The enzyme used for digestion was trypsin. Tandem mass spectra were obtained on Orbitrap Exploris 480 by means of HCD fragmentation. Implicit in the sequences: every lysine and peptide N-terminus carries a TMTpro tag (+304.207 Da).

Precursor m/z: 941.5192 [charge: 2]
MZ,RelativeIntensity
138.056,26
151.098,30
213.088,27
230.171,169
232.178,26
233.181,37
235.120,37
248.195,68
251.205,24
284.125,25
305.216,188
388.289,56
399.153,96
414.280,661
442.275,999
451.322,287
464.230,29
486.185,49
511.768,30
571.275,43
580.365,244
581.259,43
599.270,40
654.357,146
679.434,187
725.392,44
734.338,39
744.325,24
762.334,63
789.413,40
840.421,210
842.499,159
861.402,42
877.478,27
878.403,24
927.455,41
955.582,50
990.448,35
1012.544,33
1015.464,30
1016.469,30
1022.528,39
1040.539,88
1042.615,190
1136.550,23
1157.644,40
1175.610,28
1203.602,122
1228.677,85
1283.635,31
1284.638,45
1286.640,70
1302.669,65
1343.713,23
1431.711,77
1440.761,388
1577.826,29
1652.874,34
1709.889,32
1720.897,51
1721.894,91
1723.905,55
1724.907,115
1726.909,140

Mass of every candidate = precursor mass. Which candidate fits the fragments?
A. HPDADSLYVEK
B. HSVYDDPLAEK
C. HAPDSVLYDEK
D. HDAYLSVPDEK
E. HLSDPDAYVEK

Candidate A. Ion types: b and y; matched: 20 for A, 6 for B, 8 for C, 6 for D and 10 for E.

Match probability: 99%
Ion assignments:
451.322  y1
580.365  y2
679.434  y3
842.499  y4
955.582  y5
1042.615  y6
1157.644  y7
1228.677  y8
1343.713  y9
1440.761  y10
442.275  b1
654.357  b3
725.392  b4
840.421  b5
927.455  b6
464.230  b6^2+
1040.539  b7
1203.602  b8
1302.669  b9
1431.711  b10
1022.528  b7-H2O
511.768  b7-H2O^2+
414.280  a1
1012.544  a7
1175.610  a8
213.088  int PD
284.125  int PDA
399.153  int PDAD
486.185  int PDADS
599.270  int PDADSL
305.216  cleaved tag